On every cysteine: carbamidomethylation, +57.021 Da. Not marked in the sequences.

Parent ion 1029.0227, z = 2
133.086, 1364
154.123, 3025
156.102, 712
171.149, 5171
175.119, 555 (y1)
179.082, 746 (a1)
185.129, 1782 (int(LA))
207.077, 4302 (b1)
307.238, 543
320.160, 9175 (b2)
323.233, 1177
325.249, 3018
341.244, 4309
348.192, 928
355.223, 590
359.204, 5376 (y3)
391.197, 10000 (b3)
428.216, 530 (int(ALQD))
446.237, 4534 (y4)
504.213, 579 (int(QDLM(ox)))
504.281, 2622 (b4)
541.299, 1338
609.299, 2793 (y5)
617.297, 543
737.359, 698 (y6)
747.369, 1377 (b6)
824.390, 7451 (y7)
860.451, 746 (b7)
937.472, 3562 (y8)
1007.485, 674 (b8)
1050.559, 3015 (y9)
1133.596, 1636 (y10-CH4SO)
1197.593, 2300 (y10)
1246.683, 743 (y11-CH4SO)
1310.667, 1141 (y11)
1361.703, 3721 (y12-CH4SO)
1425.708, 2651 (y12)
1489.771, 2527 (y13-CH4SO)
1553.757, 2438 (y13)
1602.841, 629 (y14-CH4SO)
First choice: (carb)-YLALQDLM(ox)LLSQYSPSR
Estimated probability: 90%
Elemental formula: C91H145N23O29S; Calculated mass: 2056.0299 Da; Precursor error: +0.4 ppm; Taxon: Mus musculus; Measured neutral mass: 2056.031 Da

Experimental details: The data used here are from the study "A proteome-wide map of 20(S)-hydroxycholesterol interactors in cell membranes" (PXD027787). In terms of species, the sample is from Mus musculus. Sample conditions: strain: NIH3T3; material: cell lysate; extract: biotinylated 20(S)-hydroxycholesterol probe pulldown. Proteins were cut into peptides with trypsin. Dissociation method: HCD.